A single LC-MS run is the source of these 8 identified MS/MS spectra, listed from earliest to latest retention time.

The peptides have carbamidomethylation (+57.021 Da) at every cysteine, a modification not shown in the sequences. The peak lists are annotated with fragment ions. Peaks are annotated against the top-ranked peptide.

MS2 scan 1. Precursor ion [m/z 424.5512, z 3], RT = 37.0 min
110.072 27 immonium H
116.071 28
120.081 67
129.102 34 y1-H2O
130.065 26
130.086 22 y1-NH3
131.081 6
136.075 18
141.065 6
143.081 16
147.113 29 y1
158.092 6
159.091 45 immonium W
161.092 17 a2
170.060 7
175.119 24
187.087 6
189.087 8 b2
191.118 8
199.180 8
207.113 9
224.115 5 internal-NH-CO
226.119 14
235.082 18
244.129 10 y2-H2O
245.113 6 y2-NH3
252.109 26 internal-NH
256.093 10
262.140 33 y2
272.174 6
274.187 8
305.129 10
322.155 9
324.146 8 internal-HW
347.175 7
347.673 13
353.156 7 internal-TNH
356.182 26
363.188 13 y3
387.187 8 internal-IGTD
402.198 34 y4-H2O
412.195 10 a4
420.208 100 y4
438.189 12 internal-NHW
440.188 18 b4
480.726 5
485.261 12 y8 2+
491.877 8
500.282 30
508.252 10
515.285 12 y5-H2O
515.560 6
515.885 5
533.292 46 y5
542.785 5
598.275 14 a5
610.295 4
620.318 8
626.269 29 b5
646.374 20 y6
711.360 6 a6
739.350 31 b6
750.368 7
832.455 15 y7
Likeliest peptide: STNHWLIGTDK
Posterior probability: 99%

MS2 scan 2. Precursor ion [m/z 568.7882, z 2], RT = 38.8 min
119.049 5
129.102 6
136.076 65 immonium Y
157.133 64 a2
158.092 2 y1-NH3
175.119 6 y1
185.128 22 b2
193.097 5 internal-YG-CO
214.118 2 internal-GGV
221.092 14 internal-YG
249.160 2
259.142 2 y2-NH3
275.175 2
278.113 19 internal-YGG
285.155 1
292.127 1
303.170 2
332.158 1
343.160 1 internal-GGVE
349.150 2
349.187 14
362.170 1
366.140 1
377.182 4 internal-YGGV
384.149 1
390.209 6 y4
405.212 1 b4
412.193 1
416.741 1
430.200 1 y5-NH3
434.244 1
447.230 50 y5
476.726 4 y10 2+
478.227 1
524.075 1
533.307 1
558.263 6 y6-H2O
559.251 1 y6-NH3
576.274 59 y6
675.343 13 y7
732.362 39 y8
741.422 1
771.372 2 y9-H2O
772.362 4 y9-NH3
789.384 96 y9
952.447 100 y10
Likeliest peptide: AIYGGVEGGGTR
Posterior probability: 99%

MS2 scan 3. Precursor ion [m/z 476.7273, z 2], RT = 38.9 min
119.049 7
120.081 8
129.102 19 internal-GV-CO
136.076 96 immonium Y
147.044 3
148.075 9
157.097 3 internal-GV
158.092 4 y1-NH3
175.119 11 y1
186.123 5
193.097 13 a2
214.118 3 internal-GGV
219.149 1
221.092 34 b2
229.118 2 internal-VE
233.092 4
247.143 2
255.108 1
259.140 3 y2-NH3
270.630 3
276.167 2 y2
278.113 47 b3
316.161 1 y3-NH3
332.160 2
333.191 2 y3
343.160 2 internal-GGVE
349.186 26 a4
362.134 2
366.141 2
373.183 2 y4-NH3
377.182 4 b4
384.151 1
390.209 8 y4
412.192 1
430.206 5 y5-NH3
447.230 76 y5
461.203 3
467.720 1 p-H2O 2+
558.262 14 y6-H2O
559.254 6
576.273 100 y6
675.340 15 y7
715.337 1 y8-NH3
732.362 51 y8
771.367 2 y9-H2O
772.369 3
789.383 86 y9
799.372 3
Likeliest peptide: YGGVEGGGTR
Posterior probability: 99%

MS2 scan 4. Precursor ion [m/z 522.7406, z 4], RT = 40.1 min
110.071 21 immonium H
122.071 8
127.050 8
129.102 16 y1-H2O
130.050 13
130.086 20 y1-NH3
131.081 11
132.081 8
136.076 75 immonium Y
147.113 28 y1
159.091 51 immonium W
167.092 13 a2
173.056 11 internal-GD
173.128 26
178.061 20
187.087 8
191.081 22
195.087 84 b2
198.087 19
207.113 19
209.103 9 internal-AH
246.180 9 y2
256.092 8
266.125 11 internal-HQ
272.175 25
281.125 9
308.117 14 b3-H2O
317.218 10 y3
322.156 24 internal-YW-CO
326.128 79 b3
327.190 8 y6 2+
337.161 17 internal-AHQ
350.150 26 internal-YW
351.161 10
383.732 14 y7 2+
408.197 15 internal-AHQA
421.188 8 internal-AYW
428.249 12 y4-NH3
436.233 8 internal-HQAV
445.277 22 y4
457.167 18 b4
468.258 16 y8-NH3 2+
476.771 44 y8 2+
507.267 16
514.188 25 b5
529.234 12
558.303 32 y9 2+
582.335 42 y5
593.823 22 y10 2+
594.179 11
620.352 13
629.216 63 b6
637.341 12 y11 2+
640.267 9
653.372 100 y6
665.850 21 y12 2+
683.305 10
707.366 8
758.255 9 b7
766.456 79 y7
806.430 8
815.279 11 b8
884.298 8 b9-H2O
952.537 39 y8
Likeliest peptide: GHMMGDEGSAYWIAHQAVK
Posterior probability: 99%

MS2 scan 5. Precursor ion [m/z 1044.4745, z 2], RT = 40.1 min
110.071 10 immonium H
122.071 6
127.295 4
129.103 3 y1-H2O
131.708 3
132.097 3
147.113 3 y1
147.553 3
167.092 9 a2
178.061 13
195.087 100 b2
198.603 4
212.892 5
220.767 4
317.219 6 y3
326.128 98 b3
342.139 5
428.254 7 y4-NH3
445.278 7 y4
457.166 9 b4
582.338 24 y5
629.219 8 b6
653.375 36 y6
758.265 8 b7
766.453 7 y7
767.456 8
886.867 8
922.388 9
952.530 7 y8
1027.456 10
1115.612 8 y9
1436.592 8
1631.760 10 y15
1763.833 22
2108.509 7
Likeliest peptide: GHMMGDEGSAYWIAHQAVK
Posterior probability: 99%

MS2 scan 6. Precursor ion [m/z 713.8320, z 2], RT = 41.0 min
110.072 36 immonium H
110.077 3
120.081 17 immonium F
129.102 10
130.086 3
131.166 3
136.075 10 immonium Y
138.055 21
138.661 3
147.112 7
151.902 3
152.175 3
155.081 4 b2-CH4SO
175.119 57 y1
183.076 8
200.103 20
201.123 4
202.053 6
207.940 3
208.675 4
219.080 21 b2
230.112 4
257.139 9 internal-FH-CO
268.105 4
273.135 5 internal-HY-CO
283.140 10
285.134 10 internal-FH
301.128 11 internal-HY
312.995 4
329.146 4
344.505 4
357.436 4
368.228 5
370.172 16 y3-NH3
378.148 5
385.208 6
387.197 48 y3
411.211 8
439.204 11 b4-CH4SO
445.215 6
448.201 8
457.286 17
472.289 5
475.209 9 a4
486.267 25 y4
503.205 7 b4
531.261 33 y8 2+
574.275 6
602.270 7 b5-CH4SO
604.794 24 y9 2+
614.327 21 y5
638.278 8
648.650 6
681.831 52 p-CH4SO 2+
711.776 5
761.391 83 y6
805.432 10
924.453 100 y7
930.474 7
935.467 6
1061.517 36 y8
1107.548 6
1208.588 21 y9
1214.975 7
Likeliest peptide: AM(ox)FHYFQVPDR
Posterior probability: 99%

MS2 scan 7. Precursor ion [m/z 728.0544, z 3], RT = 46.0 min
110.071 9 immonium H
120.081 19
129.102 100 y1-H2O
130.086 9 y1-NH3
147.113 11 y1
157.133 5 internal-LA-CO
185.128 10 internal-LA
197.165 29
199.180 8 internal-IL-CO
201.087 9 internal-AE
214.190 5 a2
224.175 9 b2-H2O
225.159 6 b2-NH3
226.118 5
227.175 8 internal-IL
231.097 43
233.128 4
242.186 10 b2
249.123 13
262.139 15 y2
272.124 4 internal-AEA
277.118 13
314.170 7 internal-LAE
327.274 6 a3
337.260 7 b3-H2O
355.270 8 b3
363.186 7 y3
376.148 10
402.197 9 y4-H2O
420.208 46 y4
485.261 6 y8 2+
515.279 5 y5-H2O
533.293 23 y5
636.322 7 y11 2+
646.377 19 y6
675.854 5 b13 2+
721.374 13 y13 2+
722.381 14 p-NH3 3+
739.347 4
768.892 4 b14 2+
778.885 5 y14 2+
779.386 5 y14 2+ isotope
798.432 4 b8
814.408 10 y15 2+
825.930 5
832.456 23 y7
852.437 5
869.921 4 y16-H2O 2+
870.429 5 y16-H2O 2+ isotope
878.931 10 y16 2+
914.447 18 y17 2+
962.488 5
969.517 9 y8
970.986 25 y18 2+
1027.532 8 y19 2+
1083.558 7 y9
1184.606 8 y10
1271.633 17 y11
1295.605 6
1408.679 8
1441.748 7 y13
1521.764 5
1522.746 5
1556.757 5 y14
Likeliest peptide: KILAEADGLSTNHWLIGTDK
Posterior probability: 99%

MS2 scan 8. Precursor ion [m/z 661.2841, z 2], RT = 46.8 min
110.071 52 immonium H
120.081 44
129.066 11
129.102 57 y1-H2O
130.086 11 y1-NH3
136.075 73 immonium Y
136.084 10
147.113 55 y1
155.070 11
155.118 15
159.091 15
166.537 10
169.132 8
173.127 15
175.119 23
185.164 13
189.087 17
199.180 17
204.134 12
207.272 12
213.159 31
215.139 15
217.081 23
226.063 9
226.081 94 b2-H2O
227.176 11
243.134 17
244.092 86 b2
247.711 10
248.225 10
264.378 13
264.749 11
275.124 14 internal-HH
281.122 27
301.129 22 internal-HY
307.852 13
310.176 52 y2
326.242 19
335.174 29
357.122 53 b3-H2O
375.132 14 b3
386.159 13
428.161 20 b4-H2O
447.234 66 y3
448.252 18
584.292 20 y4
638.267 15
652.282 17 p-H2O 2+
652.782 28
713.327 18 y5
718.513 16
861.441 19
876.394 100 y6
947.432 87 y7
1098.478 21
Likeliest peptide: ENMAYEHHYK
Posterior probability: 99%

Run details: The sample is from Homo sapiens. Fragmentation: HCD.